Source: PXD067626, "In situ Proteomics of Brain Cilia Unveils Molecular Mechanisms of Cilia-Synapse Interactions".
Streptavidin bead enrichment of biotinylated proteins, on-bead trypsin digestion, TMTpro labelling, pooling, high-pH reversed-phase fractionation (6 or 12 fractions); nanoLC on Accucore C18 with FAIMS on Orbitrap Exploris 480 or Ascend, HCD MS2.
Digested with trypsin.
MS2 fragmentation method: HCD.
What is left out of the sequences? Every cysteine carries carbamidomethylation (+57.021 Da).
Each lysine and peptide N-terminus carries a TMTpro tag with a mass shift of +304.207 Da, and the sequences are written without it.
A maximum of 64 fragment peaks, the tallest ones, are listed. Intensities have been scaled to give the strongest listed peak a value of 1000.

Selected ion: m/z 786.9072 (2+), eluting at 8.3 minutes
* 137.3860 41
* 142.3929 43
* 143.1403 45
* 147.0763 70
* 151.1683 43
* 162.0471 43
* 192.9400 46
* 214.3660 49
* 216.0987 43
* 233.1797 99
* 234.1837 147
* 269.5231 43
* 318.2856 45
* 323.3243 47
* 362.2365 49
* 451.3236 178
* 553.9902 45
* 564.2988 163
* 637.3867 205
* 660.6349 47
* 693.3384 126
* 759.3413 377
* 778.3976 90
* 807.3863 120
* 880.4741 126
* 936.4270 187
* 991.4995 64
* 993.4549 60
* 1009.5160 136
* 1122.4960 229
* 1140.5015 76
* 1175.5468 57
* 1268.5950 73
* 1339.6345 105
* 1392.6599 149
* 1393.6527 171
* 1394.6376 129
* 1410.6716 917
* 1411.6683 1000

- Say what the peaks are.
  451.32 is y1; 637.39 is y3; 880.47 is y5; 1009.52 is y6; 362.24 is b1; 564.30 is b3; 693.34 is b4; 807.39 is b5; 936.43 is b6; 993.45 is b7; 1122.50 is b8; 991.50 is y6-H2O; 778.40 is prec-NH3++

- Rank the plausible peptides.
  - GSDENEGEK (99%)